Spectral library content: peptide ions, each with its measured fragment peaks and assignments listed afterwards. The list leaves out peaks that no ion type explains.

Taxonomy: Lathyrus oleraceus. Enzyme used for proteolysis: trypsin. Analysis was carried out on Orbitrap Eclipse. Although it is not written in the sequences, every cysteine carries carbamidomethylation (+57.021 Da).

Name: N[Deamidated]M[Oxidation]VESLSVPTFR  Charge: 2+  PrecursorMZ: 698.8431
> 102.0548[2%] "imm E"
> 120.0806[6%] "imm F"
> 173.1283[3%] "int. SL-CO"
> 175.1190[12%] "y1"
> 183.1128[2%] "int. SL-H2O"
> 199.0714[9%] "b2-CH4SO"
> 199.1070[2%] "int. PT"
> 201.1229[5%] "int. SL"
> 219.1157[3%] "int. M[Oxidation]V-CO"
> 229.1185[5%] "int. VE"
> 246.0433[16%] "b2-NH3"
> 247.1108[3%] "int. M[Oxidation]V"
> 263.0698[98%] "b2"
> 298.1396[7%] "b3-CH4SO"
> 305.1605[2%] "y2-NH3"
> 322.1890[3%] "y2"
> 334.1427[5%] "a3"
> 344.1284[4%] "b3-H2O"
> 362.1382[32%] "b3"
> 376.1549[3%] "int. M[Oxidation]VE"
> 423.2370[3%] "y3"
> 427.1814[5%] "b4-CH4SO"
> 463.1870[5%] "a4"
> 473.1725[2%] "b4-H2O"
> 491.1820[12%] "b4"
> 502.2765[3%] "y4-H2O"
> 503.2628[14%] "y4-NH3"
> 514.2123[2%] "b5-CH4SO"
> 520.2883[95%] "y4"
> 560.2037[6%] "b5-H2O"
> 578.2148[5%] "b5"
> 619.3572[22%] "y5"
> 627.2960[2%] "b6-CH4SO"
> 666.8458[4%] "prec-CH4SO^2+"
> 673.2889[2%] "b6-H2O"
> 691.3038[2%] "b6"
> 706.3884[76%] "y6"
> 819.4722[35%] "y7"
> 888.4925[5%] "y8-H2O"
> 906.5040[100%] "y8"
> 1017.5350[14%] "y9-H2O"
> 1035.5455[98%] "y9"
> 1116.6040[4%] "y10-H2O"
> 1134.6134[63%] "y10"
Probability: 99%

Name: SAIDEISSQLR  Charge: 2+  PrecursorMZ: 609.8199
> 86.0959[18%] "imm L/I"
> 131.0808[16%] "a2"
> 159.0758[11%] "b2"
> 173.1280[2%] "int. IS-CO"
> 175.1185[9%] "y1"
> 183.1118[1%] "int. IS-H2O"
> 201.1228[5%] "int. IS"
> 217.0818[2%] "int. DE-CO"
> 229.1181[10%] "int. ID"
> 245.0765[7%] "int. DE"
> 254.1495[1%] "b3-H2O"
> 271.1761[2%] "y2-NH3"
> 272.1603[5%] "b3"
> 288.2025[5%] "y2"
> 300.1547[2%] "int. AID"
> 312.1548[2%] "int. EIS-H2O"
> 330.1650[1%] "int. EIS"
> 358.1607[13%] "int. IDE"
> 369.1773[3%] "b4-H2O"
> 387.1876[7%] "b4"
> 416.2611[3%] "y3"
> 429.1992[2%] "int. AIDE"
> 445.1911[1%] "int. DEIS"
> 471.2435[1%] "int. IDEI"
> 488.2384[2%] "a5"
> 498.2200[6%] "b5-H2O"
> 503.2935[16%] "y4"
> 516.2301[8%] "b5"
> 572.3149[2%] "y5-H2O"
> 573.2977[1%] "y5-NH3"
> 590.3259[77%] "y5"
> 600.8154[1%] "prec-H2O^2+"
> 629.3151[2%] "b6"
> 685.3974[1%] "y6-H2O"
> 703.4097[48%] "y6"
> 814.4443[3%] "y7-H2O"
> 832.4518[40%] "y7"
> 929.4677[6%] "y8-H2O"
> 930.4557[1%] "y8-NH3"
> 947.4780[100%] "y8"
> 1060.5624[15%] "y9"
Probability: 99%